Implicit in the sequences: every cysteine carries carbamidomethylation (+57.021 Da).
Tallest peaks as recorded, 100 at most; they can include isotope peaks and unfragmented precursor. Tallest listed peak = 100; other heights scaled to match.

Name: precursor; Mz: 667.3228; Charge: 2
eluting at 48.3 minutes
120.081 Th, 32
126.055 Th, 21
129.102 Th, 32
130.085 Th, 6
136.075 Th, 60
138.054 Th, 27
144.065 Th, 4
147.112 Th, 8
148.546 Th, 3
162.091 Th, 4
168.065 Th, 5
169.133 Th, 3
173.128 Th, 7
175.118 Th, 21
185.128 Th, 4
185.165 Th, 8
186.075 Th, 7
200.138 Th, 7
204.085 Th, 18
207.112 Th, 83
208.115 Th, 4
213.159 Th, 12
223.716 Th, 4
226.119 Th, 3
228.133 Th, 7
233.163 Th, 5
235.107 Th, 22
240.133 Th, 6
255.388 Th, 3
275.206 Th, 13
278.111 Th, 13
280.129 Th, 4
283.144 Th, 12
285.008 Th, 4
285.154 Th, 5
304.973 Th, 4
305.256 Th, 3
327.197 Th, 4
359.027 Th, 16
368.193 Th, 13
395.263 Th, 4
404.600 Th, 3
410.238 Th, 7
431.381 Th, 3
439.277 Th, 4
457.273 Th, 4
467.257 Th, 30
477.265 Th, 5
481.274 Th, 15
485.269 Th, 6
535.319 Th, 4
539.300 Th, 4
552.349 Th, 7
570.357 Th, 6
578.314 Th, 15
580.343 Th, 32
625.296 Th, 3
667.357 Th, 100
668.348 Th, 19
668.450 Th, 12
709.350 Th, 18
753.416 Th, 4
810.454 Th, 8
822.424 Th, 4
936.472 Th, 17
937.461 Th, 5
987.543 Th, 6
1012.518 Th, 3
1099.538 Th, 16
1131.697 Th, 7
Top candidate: SFYNLMTSDKK (99%)
Modifications: none
Molecular formula: C59H92N14O19S
Error: -5.5 ppm
Matched intensity: 38%
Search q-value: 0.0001
Protein's organism: Mus musculus
Observed mass: 1332.631 Da
Stretches of unproven order: S1-F2, S8-D9
Fragment ions:
m/z 147.112: y(1)
m/z 275.206: y(2)
m/z 477.265: y(4)
m/z 578.314: y(5)
m/z 709.350: y(6)
m/z 822.424: y(7)
m/z 936.472: y(8)
m/z 1099.538: y(9)
m/z 235.107: b(2)
m/z 625.296: b(5)
m/z 129.102: y(1)-H2O
m/z 130.085: y(1)-NH3
m/z 207.112: a(2)
m/z 120.081: immonium F
m/z 136.075: immonium Y
m/z 208.115: a(2) isotope

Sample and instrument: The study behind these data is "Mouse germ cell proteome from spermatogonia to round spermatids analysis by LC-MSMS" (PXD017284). Material from Mus musculus was analysed. Sample conditions: material: male germ cells; fraction: fraction 5. Digested with trypsin. Spectra were recorded on Q Exactive HF using HCD fragmentation.